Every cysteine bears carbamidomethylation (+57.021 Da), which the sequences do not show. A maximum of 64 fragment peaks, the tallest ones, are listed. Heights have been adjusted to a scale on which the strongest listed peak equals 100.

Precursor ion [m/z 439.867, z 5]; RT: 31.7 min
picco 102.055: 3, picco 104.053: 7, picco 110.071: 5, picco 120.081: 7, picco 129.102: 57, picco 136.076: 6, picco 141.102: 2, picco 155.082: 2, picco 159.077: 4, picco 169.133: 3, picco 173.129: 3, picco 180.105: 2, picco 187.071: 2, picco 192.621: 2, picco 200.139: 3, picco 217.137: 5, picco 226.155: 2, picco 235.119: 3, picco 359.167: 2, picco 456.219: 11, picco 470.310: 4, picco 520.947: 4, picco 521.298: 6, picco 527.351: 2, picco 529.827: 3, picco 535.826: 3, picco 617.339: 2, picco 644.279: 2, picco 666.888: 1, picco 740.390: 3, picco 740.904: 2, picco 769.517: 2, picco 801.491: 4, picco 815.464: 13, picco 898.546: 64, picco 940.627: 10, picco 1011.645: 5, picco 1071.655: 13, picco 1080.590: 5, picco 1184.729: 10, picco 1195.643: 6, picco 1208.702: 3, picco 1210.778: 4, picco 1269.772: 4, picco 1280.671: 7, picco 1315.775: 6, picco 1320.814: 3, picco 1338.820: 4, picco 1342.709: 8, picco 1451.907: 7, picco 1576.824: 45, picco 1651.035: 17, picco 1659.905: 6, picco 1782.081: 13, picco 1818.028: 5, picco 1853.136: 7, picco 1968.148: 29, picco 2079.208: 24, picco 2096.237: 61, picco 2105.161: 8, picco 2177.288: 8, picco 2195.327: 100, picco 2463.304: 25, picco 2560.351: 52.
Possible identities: {"VKDAMAKIQAKIPGLKRKAE": "99%"}
Modified residues: none; Monoisotopic mass: 2194.2984 Da; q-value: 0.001; Protein: Reticulon-4 (RTN4, Q9NQC3); Position in protein: 1173-1192; Taxon: Homo sapiens; Precursor neutral mass: 2194.299 Da
Fragment ions: 898.55 [y8] | 2096.24 [y19] | 1968.15 [y18] | 2079.21 [y19-NH3] | 1651.04 [y15] | 1782.08 [y16] | 1451.91 [y13] | 104.05 [imm M] | 1853.14 [y17] | 1011.65 [y9] | 1338.82 [y12] | 801.49 [y7] | 1210.78 [y11] | 102.06 [imm E] | 1320.81 [y12-H2O]

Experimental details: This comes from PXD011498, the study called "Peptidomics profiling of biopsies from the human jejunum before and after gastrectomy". This sample is of Homo sapiens origin. Conditions of this sample: material: jejunum biopsy tissue; extract: peptides, guanidine HCl homogenate, acetonitrile precipitation, HLB solid phase extraction, reduced and alkylated. The experiment did not involve protease digestion of the sample. Source instrument: Q Exactive.